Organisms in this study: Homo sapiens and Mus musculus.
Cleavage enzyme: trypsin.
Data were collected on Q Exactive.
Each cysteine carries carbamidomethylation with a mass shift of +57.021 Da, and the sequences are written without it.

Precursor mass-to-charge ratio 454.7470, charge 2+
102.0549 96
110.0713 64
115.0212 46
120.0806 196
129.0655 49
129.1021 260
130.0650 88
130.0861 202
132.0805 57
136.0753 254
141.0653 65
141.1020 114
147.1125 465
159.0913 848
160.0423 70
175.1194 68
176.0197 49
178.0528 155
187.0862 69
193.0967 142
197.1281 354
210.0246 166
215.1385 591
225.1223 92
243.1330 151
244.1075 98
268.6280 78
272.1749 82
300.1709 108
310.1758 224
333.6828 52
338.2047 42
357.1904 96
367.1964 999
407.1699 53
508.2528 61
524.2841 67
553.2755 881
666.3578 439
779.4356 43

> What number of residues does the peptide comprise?
Number of residues: 7.

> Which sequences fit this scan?
  ELLWGYK: very high, 99%

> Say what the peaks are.
102.0549 a1, 129.1021 y1-H2O, 130.0861 y1-NH3, 136.0753 immonium Y, 147.1125 y1, 159.0913 immonium W, 215.1385 a2, 225.1223 b2-H2O, 243.1330 b2, 244.1075 internal WG, 268.6280 y4-NH3^2, 272.1749 internal LW-CO, 300.1709 internal LW, 310.1758 y2, 333.6828 y5^2, 338.2047 b3-H2O, 357.1904 internal LWG, 367.1964 y3, 407.1699 internal WGY, 524.2841 b4-H2O, 553.2755 y4, 666.3578 y5, 779.4356 y6

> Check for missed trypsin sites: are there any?
None.